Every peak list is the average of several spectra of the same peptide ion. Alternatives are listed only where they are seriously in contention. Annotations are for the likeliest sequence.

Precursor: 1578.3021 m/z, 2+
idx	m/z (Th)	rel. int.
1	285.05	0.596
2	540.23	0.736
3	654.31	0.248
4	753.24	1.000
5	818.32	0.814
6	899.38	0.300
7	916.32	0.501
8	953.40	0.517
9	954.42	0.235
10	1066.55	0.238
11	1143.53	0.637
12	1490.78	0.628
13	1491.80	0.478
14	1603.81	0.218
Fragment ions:
ion	m/z
b3+	285.05
b6+	540.23
b7+	654.31
y6+	753.24
b9-NH3+	899.38
b9+	916.32
y8+	953.40
y8+ isotope	954.42
y9+	1066.55
b11+	1143.53
y13+	1490.78
y13+ isotope	1491.80
y14+	1603.81
Top hit: [+42.0106]-AGNALANYVQVYVM[+15.9949]LPLDVITVDNTFEK
Estimated probability: 90%
Modified residues: acetylation on the N-terminus and oxidation on M14 | Molecular formula: C143H223N33O45S | Theoretical neutral mass: 3154.5897 Da | Intensity explained: 89% | Protein match: Beta-amylase (BMY1, P55005) | Taxon: Zea mays | Order not shown by the fragments: A1-N3, A4-A6, Y8-V9, Q10-V11, Y12-M14, P16-V19, T21-V22, D23-K28

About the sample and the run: The sample under study is from Zea mays. Precursor fragmentation: HCD. Expect fragment mass errors of up to 0.5 m/z.